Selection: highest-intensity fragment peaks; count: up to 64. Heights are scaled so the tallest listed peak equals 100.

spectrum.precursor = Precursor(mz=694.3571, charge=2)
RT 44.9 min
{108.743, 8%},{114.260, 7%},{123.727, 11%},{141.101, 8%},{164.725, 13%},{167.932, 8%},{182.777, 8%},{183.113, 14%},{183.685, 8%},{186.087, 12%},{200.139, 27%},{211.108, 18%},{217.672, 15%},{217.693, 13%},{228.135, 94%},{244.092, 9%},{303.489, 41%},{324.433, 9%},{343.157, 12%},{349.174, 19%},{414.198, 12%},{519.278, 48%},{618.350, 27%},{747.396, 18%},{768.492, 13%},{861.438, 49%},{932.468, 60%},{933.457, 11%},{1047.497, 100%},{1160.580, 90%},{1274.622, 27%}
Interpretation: INLDANEVGLSDK, very strong, 99%
Modified residues: none; Elemental formula: C58H98N16O23; Theoretical neutral mass: 1386.6991 Da; Bond coverage: 9 of 12; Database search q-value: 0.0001; From protein: IP11040p (Dmel\CG18547, Q9VGF3); Species: Drosophila melanogaster; Precursor neutral mass: 1386.700 Da; Stretches of unproven order: G9-L10, S11-K13
Matched peaks: 186.087 internal-AN | 200.139 a2+ | 211.108 b2-NH3+ | 228.135 b2+ | 244.092 internal-NE | 349.174 y3+ | 414.198 internal-NLDA | 519.278 y5+ | 618.350 y6+ | 747.396 y7+ | 861.438 y8+ | 932.468 y9+ | 1047.497 y10+ | 1160.580 y11+ | 1274.622 y12+

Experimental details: The origin of the sample is Drosophila melanogaster. Sample details: material: cultured cells; medium: Schneider's Drosophila medium; time: 48 h. Proteins were proteolysed with trypsin. The instrument in this experiment was Q Exactive HF; ions were fragmented by HCD.